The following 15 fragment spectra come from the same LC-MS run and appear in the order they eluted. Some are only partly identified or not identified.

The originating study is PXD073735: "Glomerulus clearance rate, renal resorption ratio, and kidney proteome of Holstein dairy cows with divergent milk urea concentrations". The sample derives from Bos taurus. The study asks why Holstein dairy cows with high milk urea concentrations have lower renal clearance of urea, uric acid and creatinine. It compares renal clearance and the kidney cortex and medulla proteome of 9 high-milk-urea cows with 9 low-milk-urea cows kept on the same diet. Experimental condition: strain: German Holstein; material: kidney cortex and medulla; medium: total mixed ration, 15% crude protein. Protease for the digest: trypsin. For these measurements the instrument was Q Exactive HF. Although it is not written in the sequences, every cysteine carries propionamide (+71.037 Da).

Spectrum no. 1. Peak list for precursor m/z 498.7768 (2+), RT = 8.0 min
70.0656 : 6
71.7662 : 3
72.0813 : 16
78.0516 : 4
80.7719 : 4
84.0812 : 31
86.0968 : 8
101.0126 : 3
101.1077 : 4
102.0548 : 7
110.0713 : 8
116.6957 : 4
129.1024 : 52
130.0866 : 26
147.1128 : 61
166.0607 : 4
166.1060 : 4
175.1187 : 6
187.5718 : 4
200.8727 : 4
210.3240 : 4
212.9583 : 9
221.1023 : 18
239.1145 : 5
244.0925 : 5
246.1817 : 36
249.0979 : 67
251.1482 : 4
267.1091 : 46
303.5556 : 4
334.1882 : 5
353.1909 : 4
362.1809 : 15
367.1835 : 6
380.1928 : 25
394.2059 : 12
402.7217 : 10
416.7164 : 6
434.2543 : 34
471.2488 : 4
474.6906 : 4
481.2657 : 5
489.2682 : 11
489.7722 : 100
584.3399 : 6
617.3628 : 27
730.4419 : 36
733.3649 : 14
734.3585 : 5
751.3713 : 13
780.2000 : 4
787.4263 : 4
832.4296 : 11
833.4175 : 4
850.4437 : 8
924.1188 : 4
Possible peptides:
1. EHIKNEVK	confident, 99%
Monoisotopic mass: 995.5400 Da
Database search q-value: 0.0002
Protein's organism: Bos taurus
Peak assignments:
* 72.0813 = V immonium
* 84.0812 = K-NH3 immonium
* 86.0968 = L/I immonium
* 101.1077 = K immonium
* 102.0548 = a1
* 110.0713 = H immonium
* 129.1024 = y1-H2O
* 130.0866 = y1-NH3
* 147.1128 = y1
* 239.1145 = a2
* 244.0925 = int(NE)
* 246.1817 = y2
* 249.0979 = b2-H2O
* 251.1482 = int(HI)
* 267.1091 = b2
* 362.1809 = b3-H2O
* 367.1835 = b6-H2O 2+
* 380.1928 = b3
* 416.7164 = b7-H2O 2+
* 434.2543 = y7 2+
* 489.2682 = y4
* 489.7722 = p-H2O 2+
* 617.3628 = y5
* 730.4419 = y6
* 733.3649 = b6-H2O
* 751.3713 = b6
* 832.4296 = b7-H2O
* 833.4175 = b7-NH3
* 850.4437 = b7

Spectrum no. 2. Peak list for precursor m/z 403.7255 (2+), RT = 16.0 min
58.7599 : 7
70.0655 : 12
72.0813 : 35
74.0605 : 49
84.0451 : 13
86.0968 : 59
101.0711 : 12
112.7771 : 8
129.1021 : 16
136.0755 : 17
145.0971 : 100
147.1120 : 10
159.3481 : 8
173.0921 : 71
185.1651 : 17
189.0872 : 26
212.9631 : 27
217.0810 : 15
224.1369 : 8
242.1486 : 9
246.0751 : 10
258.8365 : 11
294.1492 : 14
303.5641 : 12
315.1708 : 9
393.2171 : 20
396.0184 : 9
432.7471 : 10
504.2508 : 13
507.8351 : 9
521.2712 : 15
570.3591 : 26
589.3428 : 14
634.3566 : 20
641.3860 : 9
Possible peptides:
1. TALQVM(+15.99)K	confident, 99%
Monoisotopic mass: 805.4368 Da
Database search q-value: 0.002
Protein's organism: Bos taurus
Peak assignments:
* 72.0813 = V immonium
* 74.0605 = a1
* 84.0451 = Q-NH3 immonium
* 86.0968 = L/I immonium
* 101.0711 = Q immonium
* 129.1021 = y1-H2O
* 145.0971 = a2
* 147.1120 = y1
* 173.0921 = b2
* 242.1486 = int(LQ)
* 294.1492 = y2
* 393.2171 = y3
* 504.2508 = y4-NH3
* 521.2712 = y4
* 570.3591 = y5-CH4SO
* 634.3566 = y5

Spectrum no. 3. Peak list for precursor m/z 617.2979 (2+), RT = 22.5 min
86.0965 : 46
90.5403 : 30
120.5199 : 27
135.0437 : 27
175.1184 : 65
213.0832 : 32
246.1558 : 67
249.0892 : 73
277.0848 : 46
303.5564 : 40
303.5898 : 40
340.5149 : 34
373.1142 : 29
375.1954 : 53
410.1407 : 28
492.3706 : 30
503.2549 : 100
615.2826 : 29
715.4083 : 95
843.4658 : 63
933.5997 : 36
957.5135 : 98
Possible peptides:
1. M(+15.99)ENQVLQEAR	confident, 99%
Monoisotopic mass: 1232.5819 Da
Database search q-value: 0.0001
Protein's organism: Bos taurus
Peak assignments:
* 86.0965 = L/I immonium
* 175.1184 = y1
* 246.1558 = y2
* 249.0892 = a2
* 277.0848 = b2
* 373.1142 = b3-H2O
* 375.1954 = y3
* 503.2549 = y4
* 715.4083 = y6
* 843.4658 = y7
* 957.5135 = y8

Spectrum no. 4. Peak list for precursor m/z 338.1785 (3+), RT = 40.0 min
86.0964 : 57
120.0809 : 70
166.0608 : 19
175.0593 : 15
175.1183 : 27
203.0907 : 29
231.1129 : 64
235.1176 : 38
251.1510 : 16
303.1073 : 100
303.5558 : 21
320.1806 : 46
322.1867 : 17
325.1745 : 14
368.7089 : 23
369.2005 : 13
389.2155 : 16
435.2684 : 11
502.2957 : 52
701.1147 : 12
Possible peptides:
1. EFPHLVDR	confident, 99%
Monoisotopic mass: 1011.5138 Da
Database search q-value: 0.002
Protein's organism: Bos taurus
Peak assignments:
* 86.0964 = L/I immonium
* 120.0809 = F immonium
* 175.1183 = y1
* 235.1176 = int(PH)
* 251.1510 = int(HL)
* 320.1806 = y5 2+
* 368.7089 = y6 2+
* 389.2155 = y3
* 502.2957 = y4

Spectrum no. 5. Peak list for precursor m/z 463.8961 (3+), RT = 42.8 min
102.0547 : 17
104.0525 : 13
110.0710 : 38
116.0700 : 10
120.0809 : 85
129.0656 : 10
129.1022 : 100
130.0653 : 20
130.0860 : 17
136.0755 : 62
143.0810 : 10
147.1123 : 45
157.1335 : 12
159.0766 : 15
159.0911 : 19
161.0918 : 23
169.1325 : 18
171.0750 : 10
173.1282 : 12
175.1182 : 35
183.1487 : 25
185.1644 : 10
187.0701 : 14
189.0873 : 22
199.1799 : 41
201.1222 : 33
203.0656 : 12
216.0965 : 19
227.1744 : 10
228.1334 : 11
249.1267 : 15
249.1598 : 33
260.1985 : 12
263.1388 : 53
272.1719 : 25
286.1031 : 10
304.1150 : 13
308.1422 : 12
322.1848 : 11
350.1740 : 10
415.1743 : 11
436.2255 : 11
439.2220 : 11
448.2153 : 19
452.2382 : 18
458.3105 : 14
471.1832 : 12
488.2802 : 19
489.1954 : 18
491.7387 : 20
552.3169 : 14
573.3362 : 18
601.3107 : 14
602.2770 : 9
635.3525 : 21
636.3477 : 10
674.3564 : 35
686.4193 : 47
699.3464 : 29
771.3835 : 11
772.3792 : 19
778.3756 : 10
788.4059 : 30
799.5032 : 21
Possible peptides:
1. TSDANINWNNLK	confident, 99%
Monoisotopic mass: 1388.6684 Da
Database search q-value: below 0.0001
Protein's organism: Bos taurus
Peak assignments:
* 129.1022 = y1-H2O
* 130.0860 = y1-NH3
* 147.1123 = y1
* 159.0911 = W immonium
* 161.0918 = a2
* 171.0750 = b2-H2O
* 189.0873 = b2
* 260.1985 = y2
* 286.1031 = b3-H2O
* 304.1150 = b3
* 415.1743 = int(NWN)
* 471.1832 = b5-H2O
* 488.2802 = y4
* 489.1954 = b5
* 601.3107 = y10 2+
* 602.2770 = b6
* 674.3564 = y5
* 771.3835 = y6-NH3
* 788.4059 = y6

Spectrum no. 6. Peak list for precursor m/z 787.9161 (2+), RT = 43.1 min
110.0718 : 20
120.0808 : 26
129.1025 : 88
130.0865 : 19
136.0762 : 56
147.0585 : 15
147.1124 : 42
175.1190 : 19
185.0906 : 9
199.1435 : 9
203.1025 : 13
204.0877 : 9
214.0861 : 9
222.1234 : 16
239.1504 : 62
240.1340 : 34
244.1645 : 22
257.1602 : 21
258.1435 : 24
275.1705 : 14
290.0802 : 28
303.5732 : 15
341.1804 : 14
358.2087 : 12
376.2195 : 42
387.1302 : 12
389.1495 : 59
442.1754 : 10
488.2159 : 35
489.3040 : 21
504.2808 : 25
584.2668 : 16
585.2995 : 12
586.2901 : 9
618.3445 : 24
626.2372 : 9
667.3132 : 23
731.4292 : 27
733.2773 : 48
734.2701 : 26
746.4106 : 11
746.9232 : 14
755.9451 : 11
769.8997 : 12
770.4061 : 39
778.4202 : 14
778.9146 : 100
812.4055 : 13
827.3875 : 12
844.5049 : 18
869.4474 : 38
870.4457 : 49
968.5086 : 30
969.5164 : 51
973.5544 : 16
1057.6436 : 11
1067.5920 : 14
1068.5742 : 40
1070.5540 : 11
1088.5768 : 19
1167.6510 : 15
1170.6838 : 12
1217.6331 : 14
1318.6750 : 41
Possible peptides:
1. QKTEDELLEITQK	confident, 99%
Monoisotopic mass: 1573.8199 Da
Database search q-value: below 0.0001
Protein's organism: Bos taurus
Peak assignments:
* 129.1025 = y1-H2O
* 130.0865 = y1-NH3
* 147.1124 = y1
* 239.1504 = b2-H2O
* 240.1340 = b2-NH3
* 257.1602 = b2
* 258.1435 = y2-NH3
* 275.1705 = y2
* 341.1804 = b3-NH3
* 358.2087 = b3
* 376.2195 = y3
* 489.3040 = y4
* 584.2668 = b5-H2O
* 618.3445 = y5
* 731.4292 = y6
* 778.9146 = p-H2O 2+
* 827.3875 = b7-NH3
* 844.5049 = y7
* 973.5544 = y8
* 1070.5540 = y9-H2O
* 1088.5768 = y9
* 1217.6331 = y10
* 1318.6750 = y11

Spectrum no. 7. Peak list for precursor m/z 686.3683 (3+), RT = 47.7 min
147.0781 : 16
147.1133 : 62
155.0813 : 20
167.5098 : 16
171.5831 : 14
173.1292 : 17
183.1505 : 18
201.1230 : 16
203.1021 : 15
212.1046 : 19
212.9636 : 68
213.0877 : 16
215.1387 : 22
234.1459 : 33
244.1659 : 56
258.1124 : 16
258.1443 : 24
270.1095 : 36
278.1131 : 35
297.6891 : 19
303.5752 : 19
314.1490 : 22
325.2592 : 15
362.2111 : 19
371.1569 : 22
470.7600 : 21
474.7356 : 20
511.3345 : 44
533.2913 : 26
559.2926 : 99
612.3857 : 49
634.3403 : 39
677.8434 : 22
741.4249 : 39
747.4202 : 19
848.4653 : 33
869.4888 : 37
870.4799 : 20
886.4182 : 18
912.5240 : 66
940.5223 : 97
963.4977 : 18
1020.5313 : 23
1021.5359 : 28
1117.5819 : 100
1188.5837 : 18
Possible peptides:
1. RAGLLTEQAPGDTLTAVESK	confident, 99%
Monoisotopic mass: 2056.0800 Da
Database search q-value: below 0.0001
Protein's organism: Bos taurus
Peak assignments:
* 147.1133 = y1
* 155.0813 = int(PG)
* 215.1387 = int(LT)
* 234.1459 = y2
* 258.1443 = y5-H2O 2+
* 270.1095 = int(PGD)
* 297.6891 = b6-H2O 2+
* 362.2111 = b7-H2O 2+
* 371.1569 = int(PGDT)
* 470.7600 = b9 2+
* 511.3345 = b5
* 533.2913 = y5
* 559.2926 = y11 2+
* 612.3857 = b6
* 634.3403 = y6
* 741.4249 = b7
* 747.4202 = y7
* 848.4653 = y8
* 869.4888 = b8
* 912.5240 = a9
* 940.5223 = b9
* 963.4977 = y9
* 1020.5313 = y10
* 1021.5359 = y10 M+1
* 1117.5819 = y11

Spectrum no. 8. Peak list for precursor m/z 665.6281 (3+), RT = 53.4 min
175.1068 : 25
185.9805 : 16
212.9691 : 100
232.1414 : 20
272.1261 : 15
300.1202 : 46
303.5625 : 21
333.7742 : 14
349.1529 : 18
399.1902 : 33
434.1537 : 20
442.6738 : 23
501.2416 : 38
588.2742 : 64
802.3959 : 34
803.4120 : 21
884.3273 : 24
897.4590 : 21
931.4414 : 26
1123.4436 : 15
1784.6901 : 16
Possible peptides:
1. SHCQNQDLTSYIQGCGV	tentative, 60%
Peak assignments:
* 175.1068 = y2
* 349.1529 = y3
* 434.1537 = b7-NH3 2+
* 442.6738 = b7 2+
* 884.3273 = b7

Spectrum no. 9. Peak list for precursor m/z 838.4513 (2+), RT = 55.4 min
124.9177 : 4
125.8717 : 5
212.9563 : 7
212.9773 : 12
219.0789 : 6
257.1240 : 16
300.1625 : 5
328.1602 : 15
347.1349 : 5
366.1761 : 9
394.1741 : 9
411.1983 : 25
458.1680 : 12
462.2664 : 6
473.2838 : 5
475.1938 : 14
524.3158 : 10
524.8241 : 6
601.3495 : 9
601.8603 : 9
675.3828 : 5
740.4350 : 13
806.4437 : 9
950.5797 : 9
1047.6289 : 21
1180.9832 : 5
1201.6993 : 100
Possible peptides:
1. AGQAM(+15.99)PGPPLGPILGQR	fairly confident, 90%
Monoisotopic mass: 1674.8876 Da
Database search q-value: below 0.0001
Protein's organism: Bos taurus
Peak assignments:
* 219.0789 = int(AM(+15.99))
* 257.1240 = b3
* 328.1602 = b4
* 347.1349 = int(QAM(+15.99))
* 411.1983 = b5-CH4SO
* 458.1680 = b5-NH3
* 462.2664 = int(PGPPL)
* 473.2838 = y4
* 475.1938 = b5
* 524.3158 = y10 2+
* 601.3495 = y12 2+
* 740.4350 = y7
* 806.4437 = p-CH4SO 2+
* 950.5797 = y9
* 1047.6289 = y10
* 1201.6993 = y12

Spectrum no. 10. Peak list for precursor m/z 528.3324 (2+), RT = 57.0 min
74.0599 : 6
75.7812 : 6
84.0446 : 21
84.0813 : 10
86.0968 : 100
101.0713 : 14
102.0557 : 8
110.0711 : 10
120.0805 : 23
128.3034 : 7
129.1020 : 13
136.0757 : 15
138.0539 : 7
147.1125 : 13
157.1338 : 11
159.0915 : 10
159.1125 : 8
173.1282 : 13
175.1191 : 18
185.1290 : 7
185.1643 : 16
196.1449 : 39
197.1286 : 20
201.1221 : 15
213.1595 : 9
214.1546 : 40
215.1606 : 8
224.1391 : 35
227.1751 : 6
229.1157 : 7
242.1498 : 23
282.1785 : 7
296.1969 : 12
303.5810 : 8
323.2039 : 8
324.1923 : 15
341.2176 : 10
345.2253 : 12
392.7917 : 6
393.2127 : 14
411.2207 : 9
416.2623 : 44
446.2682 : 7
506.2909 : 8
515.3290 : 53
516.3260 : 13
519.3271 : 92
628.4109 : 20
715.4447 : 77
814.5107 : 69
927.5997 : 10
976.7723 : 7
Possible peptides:
1. QLVSLVAGLR	confident, 99%
Monoisotopic mass: 1054.6499 Da
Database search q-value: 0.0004
Protein's organism: Bos taurus
Peak assignments:
* 84.0446 = Q-NH3 immonium
* 86.0968 = L/I immonium
* 101.0713 = a1
* 173.1282 = int(SL-CO)
* 175.1191 = y1
* 185.1643 = int(LV-CO)
* 201.1221 = int(SL)
* 213.1595 = int(LV)
* 214.1546 = a2
* 215.1606 = a2 M+1
* 224.1391 = b2-H2O
* 242.1498 = b2
* 323.2039 = b3-H2O
* 324.1923 = b3-NH3
* 341.2176 = b3
* 345.2253 = y3
* 411.2207 = b4-NH3
* 416.2623 = y4
* 515.3290 = y5
* 519.3271 = p-H2O 2+
* 628.4109 = y6
* 715.4447 = y7
* 814.5107 = y8
* 927.5997 = y9

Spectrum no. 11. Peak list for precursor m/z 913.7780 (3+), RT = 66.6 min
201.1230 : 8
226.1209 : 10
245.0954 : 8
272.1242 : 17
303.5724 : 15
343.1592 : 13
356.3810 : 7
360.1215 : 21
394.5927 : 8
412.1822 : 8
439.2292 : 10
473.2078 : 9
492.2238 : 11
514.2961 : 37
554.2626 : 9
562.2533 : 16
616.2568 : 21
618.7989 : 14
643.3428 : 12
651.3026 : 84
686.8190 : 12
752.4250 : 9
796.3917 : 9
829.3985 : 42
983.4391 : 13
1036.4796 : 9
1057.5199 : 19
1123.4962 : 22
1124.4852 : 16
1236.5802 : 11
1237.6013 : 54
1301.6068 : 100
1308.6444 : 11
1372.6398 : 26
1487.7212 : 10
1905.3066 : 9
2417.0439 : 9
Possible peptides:
1. AAEASGEPQAAASLLAPM(+15.99)DLGEEPLER	fairly confident, 90%
Monoisotopic mass: 2738.3069 Da
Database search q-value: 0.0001
Protein's organism: Bos taurus
Peak assignments:
* 201.1230 = int(SL)
* 245.0954 = int(PM(+15.99))
* 272.1242 = b3
* 343.1592 = b4
* 360.1215 = int(PM(+15.99)D)
* 412.1822 = b5-H2O
* 439.2292 = int(PQAAA)
* 473.2078 = int(PM(+15.99)DL)
* 514.2961 = y4
* 616.2568 = b7
* 643.3428 = y5
* 651.3026 = y11 2+
* 686.8190 = y12 2+
* 829.3985 = y7
* 983.4391 = b11
* 1036.4796 = b12-H2O
* 1057.5199 = y9
* 1123.4962 = b13-H2O
* 1124.4852 = b13-NH3
* 1236.5802 = b14-H2O
* 1237.6013 = y11-CH4SO
* 1301.6068 = y11
* 1308.6444 = y12-CH4SO
* 1372.6398 = y12

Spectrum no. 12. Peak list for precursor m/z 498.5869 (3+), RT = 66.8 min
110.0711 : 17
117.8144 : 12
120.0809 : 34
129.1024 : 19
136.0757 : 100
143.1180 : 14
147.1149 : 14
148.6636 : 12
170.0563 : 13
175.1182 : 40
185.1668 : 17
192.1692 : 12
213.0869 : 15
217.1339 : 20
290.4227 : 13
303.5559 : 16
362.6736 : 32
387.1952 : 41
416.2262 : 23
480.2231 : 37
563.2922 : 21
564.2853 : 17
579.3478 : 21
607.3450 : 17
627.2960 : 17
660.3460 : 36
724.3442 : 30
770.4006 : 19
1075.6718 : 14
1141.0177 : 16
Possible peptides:
1. APLPDLYPFGTM(+15.99)R	fairly confident, 90%
Monoisotopic mass: 1492.7384 Da
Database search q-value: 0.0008
Protein's organism: Bos taurus
Peak assignments:
* 120.0809 = F immonium
* 136.0757 = Y immonium
* 175.1182 = y1
* 213.0869 = int(PD)
* 362.6736 = y6 2+
* 416.2262 = y4-CH4SO
* 480.2231 = y4
* 563.2922 = y5-CH4SO
* 579.3478 = a6
* 607.3450 = b6
* 627.2960 = y5
* 660.3460 = y6-CH4SO
* 724.3442 = y6
* 770.4006 = b7

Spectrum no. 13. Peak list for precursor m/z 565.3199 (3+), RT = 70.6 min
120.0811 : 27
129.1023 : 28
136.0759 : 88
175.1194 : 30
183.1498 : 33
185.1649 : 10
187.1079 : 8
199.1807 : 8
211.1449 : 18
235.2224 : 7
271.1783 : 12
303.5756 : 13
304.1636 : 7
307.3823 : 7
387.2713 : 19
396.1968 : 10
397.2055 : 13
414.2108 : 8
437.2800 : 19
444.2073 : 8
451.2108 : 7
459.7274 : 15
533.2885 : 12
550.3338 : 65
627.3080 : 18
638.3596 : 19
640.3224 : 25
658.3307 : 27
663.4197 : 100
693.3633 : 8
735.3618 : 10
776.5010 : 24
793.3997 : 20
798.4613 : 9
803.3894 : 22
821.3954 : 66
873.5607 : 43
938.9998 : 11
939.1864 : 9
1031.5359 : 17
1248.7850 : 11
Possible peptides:
1. EQRPFYPILYVIR	confident, 99%
Monoisotopic mass: 1692.9352 Da
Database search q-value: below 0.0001
Protein's organism: Bos taurus
Peak assignments:
* 120.0811 = F immonium
* 136.0759 = Y immonium
* 175.1194 = y1
* 183.1498 = int(PI-CO)
* 211.1449 = int(PI)
* 271.1783 = y2-NH3
* 387.2713 = y3
* 396.1968 = b3-H2O
* 414.2108 = b3
* 437.2800 = y7 2+
* 451.2108 = b7-NH3 2+
* 459.7274 = b7 2+
* 550.3338 = y4
* 640.3224 = b5-H2O
* 658.3307 = b5
* 663.4197 = y5
* 776.5010 = y6
* 793.3997 = a6
* 803.3894 = b6-H2O
* 821.3954 = b6
* 873.5607 = y7
* 1031.5359 = b8

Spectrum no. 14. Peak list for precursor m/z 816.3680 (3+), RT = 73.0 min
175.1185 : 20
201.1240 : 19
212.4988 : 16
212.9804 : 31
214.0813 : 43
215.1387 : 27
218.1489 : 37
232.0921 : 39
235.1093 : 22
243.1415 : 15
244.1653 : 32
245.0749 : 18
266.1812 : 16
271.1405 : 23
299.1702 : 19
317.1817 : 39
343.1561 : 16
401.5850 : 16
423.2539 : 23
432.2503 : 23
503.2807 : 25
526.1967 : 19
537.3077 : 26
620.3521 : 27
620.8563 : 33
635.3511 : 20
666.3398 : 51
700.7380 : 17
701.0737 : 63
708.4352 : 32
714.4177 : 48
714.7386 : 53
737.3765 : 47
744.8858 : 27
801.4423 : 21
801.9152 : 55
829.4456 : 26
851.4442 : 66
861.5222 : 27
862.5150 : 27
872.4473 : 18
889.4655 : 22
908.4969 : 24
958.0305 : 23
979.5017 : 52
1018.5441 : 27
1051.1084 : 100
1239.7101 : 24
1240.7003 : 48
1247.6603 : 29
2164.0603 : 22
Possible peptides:
1. DEFTNTCAADSEIELAYADVAK	fairly confident, 90%
Monoisotopic mass: 2446.0846 Da
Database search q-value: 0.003
Protein's organism: Bos taurus
Peak assignments:
* 201.1240 = y2-NH3
* 218.1489 = y2
* 245.0749 = b2
* 503.2807 = y5
* 666.3398 = y6
* 737.3765 = y7
* 979.5017 = y9

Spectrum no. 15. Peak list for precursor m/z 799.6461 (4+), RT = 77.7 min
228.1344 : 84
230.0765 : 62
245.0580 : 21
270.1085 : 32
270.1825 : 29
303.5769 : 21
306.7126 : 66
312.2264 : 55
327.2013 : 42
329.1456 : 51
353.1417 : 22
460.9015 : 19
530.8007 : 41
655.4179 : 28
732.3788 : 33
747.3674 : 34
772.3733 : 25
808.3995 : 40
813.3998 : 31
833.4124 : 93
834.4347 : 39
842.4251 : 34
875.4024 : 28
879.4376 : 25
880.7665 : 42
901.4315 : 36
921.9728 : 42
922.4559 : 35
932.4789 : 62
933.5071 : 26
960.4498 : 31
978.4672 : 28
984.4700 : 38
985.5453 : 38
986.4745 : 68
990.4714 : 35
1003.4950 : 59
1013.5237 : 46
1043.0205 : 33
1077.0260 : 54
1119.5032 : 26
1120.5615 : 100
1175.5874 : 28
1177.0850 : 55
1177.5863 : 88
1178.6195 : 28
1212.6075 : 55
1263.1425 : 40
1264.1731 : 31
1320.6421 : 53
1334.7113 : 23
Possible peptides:
1. NINDVDTALSFYHMAGASLDKVTMQQVAR	fairly confident, 90%
Monoisotopic mass: 3194.5489 Da
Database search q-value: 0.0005
Protein's organism: Bos taurus
Peak assignments:
* 228.1344 = b2
* 329.1456 = int(NDV)
* 530.8007 = y9 2+
* 732.3788 = y6
* 747.3674 = y20 3+
* 842.4251 = y23 3+
* 875.4024 = b16 2+
* 880.7665 = y24 3+
* 921.9728 = y17 2+
* 1003.4950 = y18 2+
* 1077.0260 = y19 2+
* 1120.5615 = y20 2+
* 1177.0850 = y21 2+
* 1177.5863 = y21 2+ M+1
* 1212.6075 = y22 2+
* 1263.1425 = y23 2+
* 1320.6421 = y24 2+